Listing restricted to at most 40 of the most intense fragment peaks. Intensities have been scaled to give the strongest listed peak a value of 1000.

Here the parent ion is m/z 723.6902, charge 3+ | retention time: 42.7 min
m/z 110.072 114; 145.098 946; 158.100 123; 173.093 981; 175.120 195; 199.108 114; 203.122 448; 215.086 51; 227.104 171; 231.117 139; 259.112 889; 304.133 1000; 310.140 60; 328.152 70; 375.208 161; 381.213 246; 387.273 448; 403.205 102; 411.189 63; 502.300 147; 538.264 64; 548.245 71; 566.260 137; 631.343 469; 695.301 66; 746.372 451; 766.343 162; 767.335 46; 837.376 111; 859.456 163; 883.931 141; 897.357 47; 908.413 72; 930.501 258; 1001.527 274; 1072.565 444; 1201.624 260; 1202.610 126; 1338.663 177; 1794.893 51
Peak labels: 175.120 [y1], 387.273 [y3], 502.300 [y4], 631.343 [y5], 746.372 [y6], 859.456 [y7], 930.501 [y8], 1001.527 [y9], 1072.565 [y10], 1201.624 [y11], 1338.663 [y12], 883.931 [y16^2], 173.093 [b2], 304.133 [b3], 403.205 [b4], 145.098 [a2], 375.208 [a4], 199.108 [internal PE-28], 203.122 [internal MV-28], 227.104 [internal PE], 231.117 [internal MV], 310.140 [internal PET-18], 328.152 [internal PET], 566.260 [internal PETTH], 695.301 [internal PETTHE], 110.072 [Imm-H]
Assignment: TAMVPETTHEAAAIDEDVLR
Chance of being right: 99%
PTMs: none
Precursor mass error: +3.1 ppm
Bonds covered: 14 of 19
Taxon: Homo sapiens
Neutral mass: 2168.049 Da

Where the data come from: The sample is from Homo sapiens. Spectra were acquired by HCD fragmentation.